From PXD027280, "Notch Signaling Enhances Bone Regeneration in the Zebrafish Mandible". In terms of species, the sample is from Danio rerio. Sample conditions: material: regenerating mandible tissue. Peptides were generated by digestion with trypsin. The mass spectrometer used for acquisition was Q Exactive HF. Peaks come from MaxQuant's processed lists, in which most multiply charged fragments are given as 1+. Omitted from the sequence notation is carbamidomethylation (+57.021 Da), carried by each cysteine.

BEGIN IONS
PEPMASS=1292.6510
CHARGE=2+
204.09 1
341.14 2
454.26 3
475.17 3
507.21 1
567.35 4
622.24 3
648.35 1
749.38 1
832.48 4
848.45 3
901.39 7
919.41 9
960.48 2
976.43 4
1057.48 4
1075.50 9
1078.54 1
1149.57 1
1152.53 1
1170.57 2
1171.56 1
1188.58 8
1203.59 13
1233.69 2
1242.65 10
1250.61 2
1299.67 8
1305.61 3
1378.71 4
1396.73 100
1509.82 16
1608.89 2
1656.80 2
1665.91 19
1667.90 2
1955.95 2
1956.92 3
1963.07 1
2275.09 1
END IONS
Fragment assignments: 1396.73 (y14), 1665.91 (y17), 1509.82 (y15), 1242.65 (y12), 919.41 (b8), 1075.50 (b10), 1299.67 (y13), 1188.58 (b11), 901.39 (b8-H2O), 976.43 (b9), 1057.48 (b10-H2O), 1378.71 (y14-H2O), 567.35 (int(PTVGVI)), 832.48 (y8), 622.24 (b5), 475.17 (int(TEED)), 1170.57 (b11-H2O), 1608.89 (y16), 648.35 (y6), 1963.07 (y20), 507.21 (b4)
Sequence: FTEEDPTVGVIPGPPTDLAVTEATK
Conf.: fairly confident
Molecular formula: C115H182N26O41
Calculated monoisotopic mass: 2583.2956 Da
Bond coverage: 10 of 24
Neutral mass: 2583.287 Da
Order not shown by the fragments: F1-E4, P6-V8, P14-D17, L18-A19, V20-K25